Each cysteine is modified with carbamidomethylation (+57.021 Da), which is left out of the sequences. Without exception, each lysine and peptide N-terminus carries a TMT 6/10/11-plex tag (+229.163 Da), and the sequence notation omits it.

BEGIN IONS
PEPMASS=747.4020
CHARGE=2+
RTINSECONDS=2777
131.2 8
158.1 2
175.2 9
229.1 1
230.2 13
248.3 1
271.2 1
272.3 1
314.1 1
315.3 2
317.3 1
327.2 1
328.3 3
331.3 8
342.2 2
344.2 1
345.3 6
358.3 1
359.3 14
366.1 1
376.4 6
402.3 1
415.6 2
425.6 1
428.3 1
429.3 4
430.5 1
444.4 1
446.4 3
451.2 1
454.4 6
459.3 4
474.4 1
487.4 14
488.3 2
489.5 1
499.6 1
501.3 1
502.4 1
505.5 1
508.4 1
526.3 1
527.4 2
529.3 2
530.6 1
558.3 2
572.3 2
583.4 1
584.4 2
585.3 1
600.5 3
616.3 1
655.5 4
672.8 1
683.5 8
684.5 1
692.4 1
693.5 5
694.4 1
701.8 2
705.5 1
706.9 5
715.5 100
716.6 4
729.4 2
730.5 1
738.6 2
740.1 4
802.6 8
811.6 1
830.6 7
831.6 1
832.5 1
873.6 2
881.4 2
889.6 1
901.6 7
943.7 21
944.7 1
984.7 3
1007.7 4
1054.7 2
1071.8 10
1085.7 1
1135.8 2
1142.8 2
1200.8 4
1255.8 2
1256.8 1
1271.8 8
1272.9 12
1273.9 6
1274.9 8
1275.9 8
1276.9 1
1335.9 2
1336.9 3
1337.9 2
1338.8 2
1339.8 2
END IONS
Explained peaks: 175.2 y1 +R, 345.3 y3 +GL, 446.4 y4 +T, 1007.7 y9, 1135.8 y10 +Q, 359.3 b1 +E, 487.4 b2 +Q, 584.4 b3 +P, 683.5 b4 +V, 830.6 b5 +F, 901.6 b6 +A, 158.1 y1-NH3, 328.3 y3-NH3, 429.3 y4-NH3, 331.3 a1, 459.3 a2, 655.5 a4, 802.6 a5, 430.5 y4-NH3 M+1, 488.3 b2 M+1, 585.3 b3 M+1, 684.5 b4 M+1, 831.6 b5 M+1
Rank 1: EQPVFAM[+15.9949]TGLR (0.99)
Molecular formula: C63[13C]4H109N16[15N]O19S
Calculated monoisotopic mass: 1492.7911 Da
Precursor mass error: -1.1 ppm
Bonds covered: 9 of 10
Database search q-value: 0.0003
Residues the ladder does not order: G9-L10

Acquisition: Sample origin: Homo sapiens. Protease: trypsin. The fragmentation method was HCD, and the measurements were made on Orbitrap Fusion. Fragments were measured at unit resolution, so match them within 0.5 m/z.